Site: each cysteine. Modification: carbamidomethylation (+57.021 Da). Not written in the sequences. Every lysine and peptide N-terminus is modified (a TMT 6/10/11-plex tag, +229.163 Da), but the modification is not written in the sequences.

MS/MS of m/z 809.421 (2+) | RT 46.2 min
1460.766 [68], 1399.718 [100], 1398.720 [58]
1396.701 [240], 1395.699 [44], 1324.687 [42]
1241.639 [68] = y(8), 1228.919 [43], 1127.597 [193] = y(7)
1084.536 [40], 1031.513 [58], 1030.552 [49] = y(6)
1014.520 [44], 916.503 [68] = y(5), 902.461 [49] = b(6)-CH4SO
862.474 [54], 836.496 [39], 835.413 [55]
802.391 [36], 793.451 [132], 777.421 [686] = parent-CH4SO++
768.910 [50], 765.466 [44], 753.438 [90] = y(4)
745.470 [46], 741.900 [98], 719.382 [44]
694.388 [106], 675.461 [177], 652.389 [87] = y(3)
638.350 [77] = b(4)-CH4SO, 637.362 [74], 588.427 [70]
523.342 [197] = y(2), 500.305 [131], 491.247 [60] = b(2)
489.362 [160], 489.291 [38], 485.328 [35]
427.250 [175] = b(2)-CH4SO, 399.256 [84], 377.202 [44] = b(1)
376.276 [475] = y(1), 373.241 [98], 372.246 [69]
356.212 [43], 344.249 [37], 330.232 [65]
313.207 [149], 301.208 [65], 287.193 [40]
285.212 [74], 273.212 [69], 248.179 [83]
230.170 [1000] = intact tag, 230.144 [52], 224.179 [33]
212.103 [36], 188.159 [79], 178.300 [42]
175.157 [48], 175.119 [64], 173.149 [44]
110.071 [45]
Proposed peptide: M[Oxidation]NPNYTEFK
ID confidence: firm
Share of listed intensity explained: 49% | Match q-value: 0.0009 | Neutral mass: 1616.827 Da

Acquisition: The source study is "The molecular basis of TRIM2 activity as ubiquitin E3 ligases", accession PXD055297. Species listed for the study: Homo sapiens and Mus musculus. The study identifies ubiquitination substrates of the E3 ligase TRIM2 with ubiquitin-specific proximity labelling and TMT proteomics in transfected HEK293-T cells, maps TMEM106B ubiquitination sites and interactors, and profiles the full proteome of wild type versus TRIM2/TRIM3 double knockout mouse stem cell-derived neurons. Recorded for this sample: method: TMT isobaric labelling, high pH reversed-phase fractionation, nanoLC-MS/MS DDA; fraction: fraction 11. The digestion used trypsin. Fragmentation type: HCD.